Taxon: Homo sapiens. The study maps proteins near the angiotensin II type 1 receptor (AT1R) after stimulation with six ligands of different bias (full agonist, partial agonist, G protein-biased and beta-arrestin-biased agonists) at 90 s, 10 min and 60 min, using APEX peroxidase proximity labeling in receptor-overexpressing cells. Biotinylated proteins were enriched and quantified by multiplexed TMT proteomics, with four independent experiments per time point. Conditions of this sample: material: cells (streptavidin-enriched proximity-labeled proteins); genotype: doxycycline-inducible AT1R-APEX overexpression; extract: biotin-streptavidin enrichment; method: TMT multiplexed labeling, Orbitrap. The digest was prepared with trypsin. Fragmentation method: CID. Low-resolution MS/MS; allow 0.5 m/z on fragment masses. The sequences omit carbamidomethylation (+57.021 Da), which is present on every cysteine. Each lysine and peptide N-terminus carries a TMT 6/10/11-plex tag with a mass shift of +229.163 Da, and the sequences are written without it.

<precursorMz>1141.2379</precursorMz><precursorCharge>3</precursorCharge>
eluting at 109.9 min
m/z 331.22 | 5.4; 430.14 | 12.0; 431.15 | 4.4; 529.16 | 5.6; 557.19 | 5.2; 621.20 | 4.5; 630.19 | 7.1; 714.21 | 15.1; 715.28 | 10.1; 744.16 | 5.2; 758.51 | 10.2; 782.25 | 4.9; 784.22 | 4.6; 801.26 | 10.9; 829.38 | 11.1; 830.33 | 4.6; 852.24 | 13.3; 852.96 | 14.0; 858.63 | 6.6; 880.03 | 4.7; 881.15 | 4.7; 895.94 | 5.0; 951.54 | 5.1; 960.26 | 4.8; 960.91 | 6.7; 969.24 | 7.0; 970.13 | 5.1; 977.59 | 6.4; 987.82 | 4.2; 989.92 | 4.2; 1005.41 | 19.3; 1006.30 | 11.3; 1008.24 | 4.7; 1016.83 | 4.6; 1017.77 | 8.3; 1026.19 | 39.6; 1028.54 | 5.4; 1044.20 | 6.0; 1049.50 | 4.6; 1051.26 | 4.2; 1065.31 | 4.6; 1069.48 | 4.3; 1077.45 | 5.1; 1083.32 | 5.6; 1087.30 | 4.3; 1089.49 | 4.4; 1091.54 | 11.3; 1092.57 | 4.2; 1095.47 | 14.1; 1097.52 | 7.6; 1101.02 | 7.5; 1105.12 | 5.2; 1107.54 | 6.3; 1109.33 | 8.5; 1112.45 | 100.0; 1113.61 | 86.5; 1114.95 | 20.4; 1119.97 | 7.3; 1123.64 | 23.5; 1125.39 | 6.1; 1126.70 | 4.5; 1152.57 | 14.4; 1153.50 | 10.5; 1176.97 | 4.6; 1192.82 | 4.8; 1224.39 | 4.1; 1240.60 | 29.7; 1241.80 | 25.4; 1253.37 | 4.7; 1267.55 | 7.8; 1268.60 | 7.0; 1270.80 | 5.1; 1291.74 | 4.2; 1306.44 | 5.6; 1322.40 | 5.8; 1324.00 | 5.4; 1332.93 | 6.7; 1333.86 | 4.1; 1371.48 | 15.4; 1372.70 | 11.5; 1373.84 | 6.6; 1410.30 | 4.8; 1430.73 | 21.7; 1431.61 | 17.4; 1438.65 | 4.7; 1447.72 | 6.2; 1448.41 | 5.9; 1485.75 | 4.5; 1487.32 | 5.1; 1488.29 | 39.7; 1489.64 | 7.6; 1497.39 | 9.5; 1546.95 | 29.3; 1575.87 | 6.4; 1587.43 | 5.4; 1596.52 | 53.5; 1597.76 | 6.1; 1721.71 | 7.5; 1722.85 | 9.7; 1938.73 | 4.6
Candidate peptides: {"GQWLSGFFDYGSFSEIMQPWAQTVVVGR": "confident"}
Elemental formula: C157[13C]4H230N37[15N]O43S; Calculated monoisotopic mass: 3420.6804 Da; Precursor error: +3.3 ppm; Bond coverage: 16 of 27; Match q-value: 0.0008; Taxon: Homo sapiens; Precursor neutral mass: 3420.692 Da; Order not shown by the fragments: G1-L4, G6-F7, G11-F13, S14-I16, P19-W20, V26-R28
Fragment assignments: y3 331.22 | y4 430.14 | y5 529.16 | y6 630.19 | y7 758.51 | y8 829.38 | y10 1112.45 | y11 1240.60 | y12 1371.48 | b4 714.21 | b5 801.26 | b7 1005.41 | b8 1152.57 | b9 1267.55 | b10 1430.73 | b13 1721.71 | b16²⁺ 1026.19 | b17²⁺ 1091.54 | y10-NH3 1095.47 | y4 isotope 431.15 | y8 isotope 830.33 | b7 isotope 1006.30 | y10 isotope 1113.61 | b8 isotope 1153.50 | y11 isotope 1241.80 | b9 isotope 1268.60 | b10 isotope 1431.61 | b13 isotope 1722.85